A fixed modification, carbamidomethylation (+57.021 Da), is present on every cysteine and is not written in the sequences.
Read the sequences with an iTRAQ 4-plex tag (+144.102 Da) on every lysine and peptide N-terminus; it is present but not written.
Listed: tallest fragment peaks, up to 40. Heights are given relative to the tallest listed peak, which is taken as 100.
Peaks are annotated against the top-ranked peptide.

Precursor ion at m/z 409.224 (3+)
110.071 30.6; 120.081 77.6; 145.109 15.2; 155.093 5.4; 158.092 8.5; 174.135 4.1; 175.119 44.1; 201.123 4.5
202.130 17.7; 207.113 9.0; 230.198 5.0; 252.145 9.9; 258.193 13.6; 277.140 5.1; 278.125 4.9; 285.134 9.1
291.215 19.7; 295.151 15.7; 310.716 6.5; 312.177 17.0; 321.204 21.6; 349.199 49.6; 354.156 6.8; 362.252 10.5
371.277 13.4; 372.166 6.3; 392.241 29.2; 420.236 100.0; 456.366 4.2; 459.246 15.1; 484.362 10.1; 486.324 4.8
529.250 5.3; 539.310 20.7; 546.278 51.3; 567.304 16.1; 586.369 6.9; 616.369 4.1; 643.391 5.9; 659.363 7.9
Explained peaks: 175.119 [y1], 312.177 [y2], 459.246 [y3], 546.278 [y4], 659.363 [y5], 202.130 [b1], 349.199 [b2], 420.236 [b3], 567.304 [b4], 158.092 [y1-NH3], 295.151 [y2-NH3], 529.250 [y4-NH3], 174.135 [a1], 321.204 [a2], 392.241 [a3], 539.310 [a4], 201.123 [int. IS], 285.134 [int. FH], 354.156 [int. SFH-H2O], 372.166 [int. SFH], 110.071 [immonium H], 120.081 [immonium F], 145.109 [tag ion]
Shortlist:
1. GFAFISFHR (99%)
Mods: only the fixed ones; Calculated monoisotopic mass: 1224.6526 Da; Explained intensity: 81%; Cleavages seen: 8 of 8; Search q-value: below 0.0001; From protein: Eukaryotic translation initiation factor 3 subunit G (Eif3g, Q9Z1D1); Measured neutral mass: 1224.650 Da

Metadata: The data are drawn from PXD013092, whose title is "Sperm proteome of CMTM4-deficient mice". organism=Mus musculus. Sample details: material: sperm; itraq mix: Cmtm4 knockout and wild type. Proteolysis: trypsin. Measured on Q Exactive.